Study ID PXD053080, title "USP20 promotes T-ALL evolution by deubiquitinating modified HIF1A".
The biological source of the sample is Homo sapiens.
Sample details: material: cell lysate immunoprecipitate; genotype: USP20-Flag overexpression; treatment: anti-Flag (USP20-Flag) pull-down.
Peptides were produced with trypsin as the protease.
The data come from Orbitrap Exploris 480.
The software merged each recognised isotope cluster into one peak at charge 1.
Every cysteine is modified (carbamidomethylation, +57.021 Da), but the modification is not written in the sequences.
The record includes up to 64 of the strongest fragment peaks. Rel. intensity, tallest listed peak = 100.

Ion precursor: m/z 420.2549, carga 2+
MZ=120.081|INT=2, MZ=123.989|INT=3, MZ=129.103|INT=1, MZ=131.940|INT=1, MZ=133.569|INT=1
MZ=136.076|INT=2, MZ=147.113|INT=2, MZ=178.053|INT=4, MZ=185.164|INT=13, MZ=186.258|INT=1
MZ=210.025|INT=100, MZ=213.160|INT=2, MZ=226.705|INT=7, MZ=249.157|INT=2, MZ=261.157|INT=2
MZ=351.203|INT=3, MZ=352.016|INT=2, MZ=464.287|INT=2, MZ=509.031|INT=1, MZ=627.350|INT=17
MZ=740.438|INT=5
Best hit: VIYLGFK [98%]
PTMs: none
Calculated mass: 838.4953 Da
Bond coverage: 5 of 6
Precursor neutral mass: 838.495 Da
Termini: one end was not made by the enzyme
Order taken from the database: G5-F6
Marked peaks: 120.081 -> imm(F) | 129.103 -> y1-H2O | 136.076 -> imm(Y) | 147.113 -> y1 | 185.164 -> a2 | 213.160 -> b2 | 351.203 -> y3 | 464.287 -> y4 | 627.350 -> y5 | 740.438 -> y6